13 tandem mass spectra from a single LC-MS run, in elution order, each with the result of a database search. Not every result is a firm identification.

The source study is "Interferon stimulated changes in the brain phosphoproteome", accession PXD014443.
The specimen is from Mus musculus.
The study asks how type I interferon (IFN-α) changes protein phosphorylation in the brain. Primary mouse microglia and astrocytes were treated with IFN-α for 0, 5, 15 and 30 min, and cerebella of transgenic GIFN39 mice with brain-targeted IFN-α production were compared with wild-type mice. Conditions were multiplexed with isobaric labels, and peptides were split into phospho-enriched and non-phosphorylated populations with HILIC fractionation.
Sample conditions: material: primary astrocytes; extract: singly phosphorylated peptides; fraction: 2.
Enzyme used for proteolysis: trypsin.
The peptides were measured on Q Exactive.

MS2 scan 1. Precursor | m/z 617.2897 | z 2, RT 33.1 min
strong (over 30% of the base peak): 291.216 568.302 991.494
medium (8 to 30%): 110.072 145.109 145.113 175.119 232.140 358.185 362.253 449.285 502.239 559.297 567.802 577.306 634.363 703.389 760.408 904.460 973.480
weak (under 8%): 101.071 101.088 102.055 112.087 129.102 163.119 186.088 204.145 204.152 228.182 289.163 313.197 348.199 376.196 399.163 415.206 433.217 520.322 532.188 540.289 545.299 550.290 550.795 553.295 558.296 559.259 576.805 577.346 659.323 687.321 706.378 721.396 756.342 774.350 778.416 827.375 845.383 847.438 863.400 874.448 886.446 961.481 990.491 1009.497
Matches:
1. [+144.1021]-SGSGS[+79.9663]GGASAK[+144.1021] (confidence 95%)
2. [+144.1021]-SGS[+79.9663]GSGGASAK[+144.1021] (confidence 5%)
Same sequence; the site is what is uncertain.
Peak identities (top candidate): 145.109 -> whole tag | 186.088 -> int(GGA) | 204.145 -> a1 | 232.140 -> b1 | 289.163 -> b2 | 291.216 -> y1 | 348.199 -> a3 | 358.185 -> b3-H2O | 362.253 -> y2 | 376.196 -> b3 | 415.206 -> b4-H2O | 433.217 -> b4 | 449.285 -> y3 | 502.239 -> b5-H3PO4 | 520.322 -> y4 | 559.259 -> b6-H3PO4 | 568.302 -> precursor-H3PO4++ | 577.346 -> y5 | 634.363 -> y6 | 687.321 -> b8-H3PO4 | 703.389 -> y7-H3PO4 | 760.408 -> y8-H3PO4 | 774.350 -> b9-H3PO4 | 845.383 -> b10-H3PO4 | 847.438 -> y9-H3PO4 | 904.460 -> y10-H3PO4

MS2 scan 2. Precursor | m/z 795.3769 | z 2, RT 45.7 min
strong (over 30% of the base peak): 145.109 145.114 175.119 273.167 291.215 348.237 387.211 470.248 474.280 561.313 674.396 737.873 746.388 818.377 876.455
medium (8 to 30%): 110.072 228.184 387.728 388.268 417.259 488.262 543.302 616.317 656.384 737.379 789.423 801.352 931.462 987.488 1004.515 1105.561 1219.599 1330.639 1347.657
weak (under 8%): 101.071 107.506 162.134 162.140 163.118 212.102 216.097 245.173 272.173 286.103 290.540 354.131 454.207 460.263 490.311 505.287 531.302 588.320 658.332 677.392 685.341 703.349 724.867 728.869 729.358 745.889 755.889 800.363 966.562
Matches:
1. [+144.1021]-QNTQSDISGS[+79.9663]GK[+144.1021] (confidence 98%)
Peak identities: 101.071 -> Imm-Q | 145.109 -> whole tag | 216.097 -> int(NT) | 245.173 -> a1 | 273.167 -> b1 | 291.215 -> y1 | 348.237 -> y2 | 387.211 -> b2 | 417.259 -> y3-H3PO4 | 460.263 -> a3 | 470.248 -> b3-H2O | 474.280 -> y4-H3PO4 | 488.262 -> b3 | 561.313 -> y5-H3PO4 | 588.320 -> a4 | 616.317 -> b4 | 674.396 -> y6-H3PO4 | 685.341 -> b5-H2O | 703.349 -> b5 | 746.388 -> precursor-H3PO4++ | 789.423 -> y7-H3PO4 | 800.363 -> b6-H2O | 801.352 -> b6-NH3 | 818.377 -> b6 | 876.455 -> y8-H3PO4 | 931.462 -> b7 | 1004.515 -> y9-H3PO4 | 1105.561 -> y10-H3PO4 | 1219.599 -> y11-H3PO4

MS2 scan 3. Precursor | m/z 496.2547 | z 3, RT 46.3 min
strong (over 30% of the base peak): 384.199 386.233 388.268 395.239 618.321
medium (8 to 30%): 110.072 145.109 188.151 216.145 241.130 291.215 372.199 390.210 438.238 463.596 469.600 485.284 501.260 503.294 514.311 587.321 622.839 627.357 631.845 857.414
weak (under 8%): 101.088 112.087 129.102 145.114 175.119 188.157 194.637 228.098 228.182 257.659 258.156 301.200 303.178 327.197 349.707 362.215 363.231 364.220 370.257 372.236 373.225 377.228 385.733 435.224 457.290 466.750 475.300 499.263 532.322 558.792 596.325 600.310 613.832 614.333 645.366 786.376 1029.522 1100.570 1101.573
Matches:
1. [+144.1021]-ASSLDTRGS[+79.9663]PK[+144.1021] (confidence 98%)
Peak identities: 112.087 -> Imm-R-NH3 | 145.109 -> whole tag | 188.151 -> a1 | 194.637 -> y2++ | 216.145 -> b1 | 257.659 -> y4-H3PO4++ | 258.156 -> int(TR) | 291.215 -> y1 | 303.178 -> b2 | 362.215 -> a3 | 370.257 -> y2-H2O | 372.199 -> b3-H2O | 386.233 -> y6-H3PO4++ | 388.268 -> y2 | 390.210 -> b3 | 435.224 -> y6++ | 438.238 -> b7++ | 457.290 -> y3-H3PO4 | 463.596 -> precursor-H3PO4+++ | 466.750 -> b8++ | 475.300 -> a4 | 485.284 -> b4-H2O | 501.260 -> b9-H3PO4++ | 503.294 -> b4 | 514.311 -> y4-H3PO4 | 587.321 -> y10-H3PO4++ | 600.310 -> b5-H2O | 618.321 -> b5

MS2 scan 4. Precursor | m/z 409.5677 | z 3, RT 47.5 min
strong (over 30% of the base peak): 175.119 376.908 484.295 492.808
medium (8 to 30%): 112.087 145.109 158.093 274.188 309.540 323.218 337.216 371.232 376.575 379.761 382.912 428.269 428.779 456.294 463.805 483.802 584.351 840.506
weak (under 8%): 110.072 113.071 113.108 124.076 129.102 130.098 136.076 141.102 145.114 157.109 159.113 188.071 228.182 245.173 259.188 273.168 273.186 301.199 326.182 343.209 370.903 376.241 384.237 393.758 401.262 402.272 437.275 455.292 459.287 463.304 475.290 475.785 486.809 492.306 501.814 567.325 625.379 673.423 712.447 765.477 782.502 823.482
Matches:
1. [+144.1021]-QK[+144.1021]QIS[+79.9663]VR (confidence 99%)
Peak identities: 112.087 -> Imm-R-NH3 | 145.109 -> whole tag | 157.109 -> y1-H2O | 158.093 -> y1-NH3 | 175.119 -> y1 | 245.173 -> a1 | 273.168 -> b1 | 273.186 -> b2++ | 274.188 -> y2 | 337.216 -> b3++ | 343.209 -> y3-H3PO4 | 376.908 -> precursor-H3PO4+++ | 393.758 -> b4++ | 401.262 -> int(K[+144.1021]Q) | 428.269 -> b5-H3PO4++ | 428.779 -> y6-H3PO4++ | 456.294 -> y4-H3PO4 | 584.351 -> y5-H3PO4 | 673.423 -> b3

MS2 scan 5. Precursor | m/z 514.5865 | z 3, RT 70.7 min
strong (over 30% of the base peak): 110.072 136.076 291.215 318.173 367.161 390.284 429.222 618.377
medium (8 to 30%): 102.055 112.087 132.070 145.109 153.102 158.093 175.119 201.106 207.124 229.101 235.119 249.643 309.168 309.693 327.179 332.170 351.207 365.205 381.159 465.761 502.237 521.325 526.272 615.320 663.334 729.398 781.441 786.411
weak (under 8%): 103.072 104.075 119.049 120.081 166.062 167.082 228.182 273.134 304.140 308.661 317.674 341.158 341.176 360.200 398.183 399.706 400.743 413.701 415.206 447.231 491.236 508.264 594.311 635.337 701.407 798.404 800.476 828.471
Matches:
1. [+144.1021]-SQS[+79.9663]PHYPMVK[+144.1021] (confidence 98%)
Peak identities: 110.072 -> Imm-H | 136.076 -> Imm-Y | 145.109 -> whole tag | 201.106 -> int(PM-CO) | 207.124 -> int(PH-CO) | 229.101 -> int(PM) | 235.119 -> int(PH) | 291.215 -> y1 | 309.693 -> y4++ | 332.170 -> b5-H3PO4++ | 360.200 -> b2 | 381.159 -> b5++ | 390.284 -> y2 | 398.183 -> int(PHY) | 413.701 -> b6-H3PO4++ | 429.222 -> b3-H3PO4 | 491.236 -> int(YPMV) | 521.325 -> y3 | 526.272 -> b4-H3PO4 | 618.377 -> y4 | 663.334 -> b5-H3PO4 | 781.441 -> y5

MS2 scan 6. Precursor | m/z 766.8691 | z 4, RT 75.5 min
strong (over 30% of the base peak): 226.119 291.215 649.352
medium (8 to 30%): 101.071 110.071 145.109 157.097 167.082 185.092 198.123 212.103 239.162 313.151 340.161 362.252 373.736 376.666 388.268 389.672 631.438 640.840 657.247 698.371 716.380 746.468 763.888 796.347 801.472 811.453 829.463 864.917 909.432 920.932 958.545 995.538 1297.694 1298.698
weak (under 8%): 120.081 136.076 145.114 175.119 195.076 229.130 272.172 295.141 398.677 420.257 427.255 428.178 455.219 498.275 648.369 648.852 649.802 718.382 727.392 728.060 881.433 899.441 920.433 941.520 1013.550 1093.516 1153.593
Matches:
1. [+144.1021]-RGS[+79.9663]TTSIPSPQSDGGDPNQPDDRLAK[+144.1021] (confidence 60%)
2. [+144.1021]-RGST[+79.9663]TSIPSPQSDGGDPNQPDDRLAK[+144.1021] (confidence 15%)
3. [+144.1021]-RGSTT[+79.9663]SIPSPQSDGGDPNQPDDRLAK[+144.1021] (confidence 10%)
4. [+144.1021]-RGSTTS[+79.9663]IPSPQSDGGDPNQPDDRLAK[+144.1021] (confidence 5%)
Same sequence; the site is what is uncertain.
Peak identities (top candidate): 101.071 -> Imm-Q | 145.109 -> whole tag | 157.097 -> int(PS-CO) | 167.082 -> int(PS-H2O) | 185.092 -> int(PS) | 198.123 -> int(PQ-CO) | 212.103 -> int(PN) | 226.119 -> int(PQ) | 291.215 -> y1 | 295.141 -> int(SPQ-H2O) | 313.151 -> int(SPQ) | 340.161 -> int(PNQ) | 362.252 -> y2 | 373.736 -> y5++ | 398.677 -> b6-H2O++ | 427.255 -> b3-H3PO4 | 428.178 -> int(PQSD) | 455.219 -> b7-H2O++ | 631.438 -> y4 | 640.840 -> y10-NH3++ | 649.352 -> y10++ | 716.380 -> b6-H3PO4 | 746.468 -> y5 | 763.888 -> y13++ | 796.347 -> b6-H2O | 829.463 -> b7-H3PO4 | 864.917 -> y15++ | 909.432 -> b7-H2O | 920.433 -> y16-NH3++ | 941.520 -> y7-NH3 | 958.545 -> y7 | 1013.550 -> b9-H3PO4 | 1093.516 -> b9-H2O | 1297.694 -> y10 | 1298.698 -> y10 iso1

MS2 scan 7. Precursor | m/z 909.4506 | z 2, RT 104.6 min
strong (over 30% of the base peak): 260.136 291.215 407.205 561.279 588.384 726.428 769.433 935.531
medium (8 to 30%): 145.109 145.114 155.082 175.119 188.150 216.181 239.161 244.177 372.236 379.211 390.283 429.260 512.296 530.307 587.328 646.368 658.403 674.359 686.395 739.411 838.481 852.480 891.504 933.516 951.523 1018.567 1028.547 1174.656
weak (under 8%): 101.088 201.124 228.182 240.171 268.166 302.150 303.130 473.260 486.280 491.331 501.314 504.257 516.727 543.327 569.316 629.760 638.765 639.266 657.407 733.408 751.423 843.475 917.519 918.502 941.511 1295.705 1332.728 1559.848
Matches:
1. [+144.1021]-DFPGISNTSS[+79.9663]PTVK[+144.1021] (confidence 75%)
2. [+144.1021]-DFPGIS[+79.9663]NTSSPTVK[+144.1021] (confidence 10%)
3. [+144.1021]-DFPGISNTS[+79.9663]SPTVK[+144.1021] (confidence 5%)
Same sequence; the site is what is uncertain.
Peak identities (top candidate): 145.109 -> whole tag | 260.136 -> b1 | 268.166 -> int(PGI) | 291.215 -> y1 | 302.150 -> int(FPG) | 303.130 -> int(SNT) | 379.211 -> a2 | 390.283 -> y2 | 407.205 -> b2 | 491.331 -> y3 | 504.257 -> b3 | 561.279 -> b4 | 588.384 -> y4 | 646.368 -> a5 | 657.407 -> y5-H3PO4 | 674.359 -> b5

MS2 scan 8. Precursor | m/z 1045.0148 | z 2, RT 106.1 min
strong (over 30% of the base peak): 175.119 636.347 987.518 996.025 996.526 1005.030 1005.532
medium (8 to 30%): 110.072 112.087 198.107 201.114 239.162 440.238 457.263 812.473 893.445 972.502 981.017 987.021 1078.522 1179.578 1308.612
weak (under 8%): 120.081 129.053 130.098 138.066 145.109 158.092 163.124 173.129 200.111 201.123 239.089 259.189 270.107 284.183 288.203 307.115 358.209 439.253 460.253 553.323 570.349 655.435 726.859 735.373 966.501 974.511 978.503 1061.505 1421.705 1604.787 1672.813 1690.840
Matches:
1. [+144.1021]-RS[+79.9663]SLIETGQGAEGGFSLR (confidence 60%)
2. [+144.1021]-RSS[+79.9663]LIETGQGAEGGFSLR (confidence 40%)
Same sequence; the site is what is uncertain.
Peak identities (top candidate): 112.087 -> Imm-R-NH3 | 120.081 -> Imm-F | 145.109 -> whole tag | 158.092 -> y1-NH3 | 175.119 -> y1 | 288.203 -> y2 | 358.209 -> y3-NH3 | 457.263 -> b3-H3PO4 | 570.349 -> b4-H3PO4 | 636.347 -> y6 | 735.373 -> b14-H3PO4++ | 812.473 -> b6-H3PO4 | 893.445 -> y9 | 996.025 -> precursor-H3PO4++ | 996.526 -> precursor-H3PO4++ iso1 | 1061.505 -> y11-NH3 | 1078.522 -> y11 | 1179.578 -> y12 | 1308.612 -> y13 | 1421.705 -> y14 | 1604.787 -> y16-NH3 | 1690.840 -> y17-H3PO4

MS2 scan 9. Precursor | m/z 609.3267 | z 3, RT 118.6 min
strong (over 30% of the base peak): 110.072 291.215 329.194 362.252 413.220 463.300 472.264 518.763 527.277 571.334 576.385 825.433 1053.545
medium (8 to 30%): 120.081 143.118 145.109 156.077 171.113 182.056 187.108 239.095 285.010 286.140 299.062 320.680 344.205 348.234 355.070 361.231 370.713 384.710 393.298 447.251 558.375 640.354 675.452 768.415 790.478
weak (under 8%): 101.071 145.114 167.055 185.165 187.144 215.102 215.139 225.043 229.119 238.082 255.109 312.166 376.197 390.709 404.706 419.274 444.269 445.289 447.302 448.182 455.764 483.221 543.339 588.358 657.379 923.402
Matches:
1. [+144.1021]-AQQVS[+79.9663]QGLDVLTAK[+144.1021] (confidence 99%)
Peak identities: 101.071 -> Imm-Q | 143.118 -> int(GL-CO) | 145.109 -> whole tag | 171.113 -> int(GL) | 187.108 -> int(DV-CO) | 187.144 -> int(LT-CO) | 215.102 -> int(DV) | 215.139 -> int(LT) | 229.119 -> int(LD) | 286.140 -> int(GLD) | 291.215 -> y1 | 344.205 -> b2 | 362.252 -> y2 | 444.269 -> a3 | 445.289 -> y3-H2O | 463.300 -> y3 | 472.264 -> b3 | 543.339 -> a4 | 558.375 -> y4-H2O | 571.334 -> b4 | 576.385 -> y4 | 640.354 -> b5-H3PO4 | 675.452 -> y5 | 768.415 -> b6-H3PO4 | 790.478 -> y6 | 825.433 -> b7-H3PO4 | 923.402 -> b7 | 1053.545 -> b9-H3PO4

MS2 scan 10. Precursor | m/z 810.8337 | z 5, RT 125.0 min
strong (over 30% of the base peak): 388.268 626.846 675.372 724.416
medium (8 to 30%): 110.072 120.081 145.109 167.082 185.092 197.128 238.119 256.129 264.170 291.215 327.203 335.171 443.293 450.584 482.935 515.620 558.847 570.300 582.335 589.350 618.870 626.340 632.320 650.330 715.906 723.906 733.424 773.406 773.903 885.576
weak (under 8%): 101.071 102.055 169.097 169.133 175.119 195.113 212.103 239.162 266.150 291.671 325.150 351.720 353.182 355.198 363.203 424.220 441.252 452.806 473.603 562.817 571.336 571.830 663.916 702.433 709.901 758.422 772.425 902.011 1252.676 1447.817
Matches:
1. [+144.1021]-LMSLLTSPHQPPPPPPASASPSAVPNGPQS[+79.9663]PK[+144.1021]QPK[+144.1021] (confidence 90%)
Peak identities: 101.071 -> Imm-Q | 110.072 -> Imm-H | 145.109 -> whole tag | 167.082 -> int(SP-H2O) | 169.097 -> int(PA) | 169.133 -> int(VP-CO) | 185.092 -> int(SP) | 195.113 -> int(PP) | 197.128 -> int(VP) | 212.103 -> int(PN) | 238.119 -> int(PAS-H2O) | 256.129 -> int(PAS) | 266.150 -> int(PPA) | 291.215 -> y1 | 353.182 -> int(PPAS) | 355.198 -> int(PSAV) | 363.203 -> int(PPPA) | 388.268 -> y2 | 424.220 -> int(PPASA) | 443.293 -> y5++ | 562.817 -> b9++ | 571.336 -> b4-H2O | 589.350 -> b4 | 618.870 -> y9-H3PO4++ | 626.846 -> b10++ | 675.372 -> b11++ | 702.433 -> b5 | 724.416 -> y11-H3PO4++ | 772.425 -> b13++ | 773.406 -> y11++ | 773.903 -> y11++ iso1 | 885.576 -> y5 | 1252.676 -> b10 | 1447.817 -> y11-H3PO4

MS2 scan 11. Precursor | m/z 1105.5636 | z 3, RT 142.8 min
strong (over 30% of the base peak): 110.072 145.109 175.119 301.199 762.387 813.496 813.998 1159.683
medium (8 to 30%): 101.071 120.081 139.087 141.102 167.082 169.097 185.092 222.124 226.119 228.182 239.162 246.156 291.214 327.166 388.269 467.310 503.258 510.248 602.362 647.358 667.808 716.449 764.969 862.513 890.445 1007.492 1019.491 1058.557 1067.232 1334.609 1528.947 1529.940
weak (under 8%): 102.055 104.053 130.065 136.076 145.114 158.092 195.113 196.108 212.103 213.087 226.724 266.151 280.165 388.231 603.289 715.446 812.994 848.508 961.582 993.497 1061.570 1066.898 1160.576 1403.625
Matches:
1. [+144.1021]-DK[+144.1021]DDQEWESTS[+79.9663]PPK[+144.1021]PTVFISGVIAR (confidence 75%)
2. [+144.1021]-DK[+144.1021]DDQEWES[+79.9663]TSPPK[+144.1021]PTVFISGVIAR (confidence 20%)
Same sequence; the site is what is uncertain.
Peak identities (top candidate): 101.071 -> Imm-Q | 102.055 -> Imm-E | 120.081 -> Imm-F | 145.109 -> whole tag | 158.092 -> y1-NH3 | 175.119 -> y1 | 195.113 -> int(PP) | 246.156 -> y2 | 388.231 -> int(K[+144.1021]D) | 467.310 -> int(PPK[+144.1021]) | 503.258 -> int(K[+144.1021]DD) | 510.248 -> b6++ | 602.362 -> y6 | 603.289 -> b7++ | 647.358 -> b3 | 667.808 -> b8++ | 715.446 -> y7 | 716.449 -> y12++ | 762.387 -> b4 | 764.969 -> y13++ | 813.496 -> y14++ | 813.998 -> y14++ iso1 | 862.513 -> y8 | 890.445 -> b5 | 961.582 -> y9 | 1019.491 -> b6 | 1159.683 -> y11 | 1334.609 -> b8 | 1403.625 -> b9-H2O

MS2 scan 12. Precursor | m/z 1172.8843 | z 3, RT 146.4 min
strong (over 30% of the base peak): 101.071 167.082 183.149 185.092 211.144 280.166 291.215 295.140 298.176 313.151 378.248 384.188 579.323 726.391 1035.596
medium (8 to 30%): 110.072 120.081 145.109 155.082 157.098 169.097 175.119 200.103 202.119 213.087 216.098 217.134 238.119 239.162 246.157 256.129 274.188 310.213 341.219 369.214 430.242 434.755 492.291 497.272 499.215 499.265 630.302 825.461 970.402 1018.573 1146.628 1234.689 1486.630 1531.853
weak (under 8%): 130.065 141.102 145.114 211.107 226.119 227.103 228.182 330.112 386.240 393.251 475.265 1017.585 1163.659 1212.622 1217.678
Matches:
1. [+144.1021]-TPSS[+79.9663]MENDSSNLDPSQAPSLAQPLVFSNSK[+144.1021] (confidence 60%)
2. [+144.1021]-TPSSMENDS[+79.9663]SNLDPSQAPSLAQPLVFSNSK[+144.1021] (confidence 15%)
3. [+144.1021]-TPSSMENDSS[+79.9663]NLDPSQAPSLAQPLVFSNSK[+144.1021] (confidence 10%)
Same sequence; the site is what is uncertain.
Peak identities (top candidate): 101.071 -> Imm-Q | 120.081 -> Imm-F | 141.102 -> int(AP-CO) | 145.109 -> whole tag | 157.098 -> int(PS-CO) | 167.082 -> int(PS-H2O) | 169.097 -> int(AP) | 183.149 -> int(PL-CO) | 185.092 -> int(PS) | 200.103 -> int(QA) | 211.144 -> int(PL) | 213.087 -> int(DP) | 216.098 -> int(SQ) | 226.119 -> int(QP) | 238.119 -> int(APS-H2O) | 246.157 -> b1 | 256.129 -> int(APS) | 274.188 -> y1-NH3 | 280.166 -> int(PSL-H2O) | 291.215 -> y1 | 295.140 -> int(PSQ-H2O) | 298.176 -> int(PSL) | 310.213 -> int(PLV) | 313.151 -> int(PSQ) | 369.214 -> int(APSL) | 378.248 -> y2 | 384.188 -> int(PSQA) | 430.242 -> b3 | 475.265 -> y3-NH3 | 492.291 -> y3 | 497.272 -> int(PSLAQ) | 499.265 -> b4-H3PO4 | 579.323 -> y4 | 630.302 -> b5-H3PO4 | 726.391 -> y5 | 825.461 -> y6 | 1017.585 -> y8-H2O | 1018.573 -> y8-NH3 | 1035.596 -> y8 | 1146.628 -> y9-NH3 | 1163.659 -> y9 | 1234.689 -> y10 | 1531.853 -> y13

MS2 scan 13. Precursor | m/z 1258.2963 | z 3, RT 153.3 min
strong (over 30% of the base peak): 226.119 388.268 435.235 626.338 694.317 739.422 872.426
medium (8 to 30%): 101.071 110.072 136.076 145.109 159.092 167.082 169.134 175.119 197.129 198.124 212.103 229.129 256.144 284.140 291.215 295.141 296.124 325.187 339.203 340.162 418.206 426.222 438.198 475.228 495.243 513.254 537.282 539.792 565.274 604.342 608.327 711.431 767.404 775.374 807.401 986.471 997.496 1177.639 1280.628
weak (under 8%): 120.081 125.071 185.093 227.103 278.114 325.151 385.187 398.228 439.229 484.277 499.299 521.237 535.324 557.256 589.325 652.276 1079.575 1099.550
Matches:
1. [+144.1021]-GSHSLLPNQVPVPQLPVQSATS[+79.9663]PDLNPPQDPYR (confidence 60%)
2. [+144.1021]-GSHSLLPNQVPVPQLPVQS[+79.9663]ATSPDLNPPQDPYR (confidence 20%)
3. [+144.1021]-GSHSLLPNQVPVPQLPVQSAT[+79.9663]SPDLNPPQDPYR (confidence 10%)
Same sequence; the site is what is uncertain.
Peak identities (top candidate): 101.071 -> Imm-Q | 110.072 -> Imm-H | 136.076 -> Imm-Y | 145.109 -> whole tag | 175.119 -> y1 | 325.187 -> int(LPN) | 339.203 -> int(PQL) | 340.162 -> int(PNQ) | 398.228 -> a3 | 418.206 -> y3-NH3 | 426.222 -> b3 | 435.235 -> y3 | 438.198 -> int(PPQD) | 439.229 -> int(PNQV) | 495.243 -> b4-H2O | 513.254 -> b4 | 535.324 -> int(PVPQL) | 539.792 -> b9++ | 589.325 -> b10++ | 608.327 -> b5-H2O | 626.338 -> b5 | 711.431 -> a6 | 739.422 -> b6 | 775.374 -> y6 | 872.426 -> y7 | 986.471 -> y8 | 1099.550 -> y9 | 1177.639 -> b10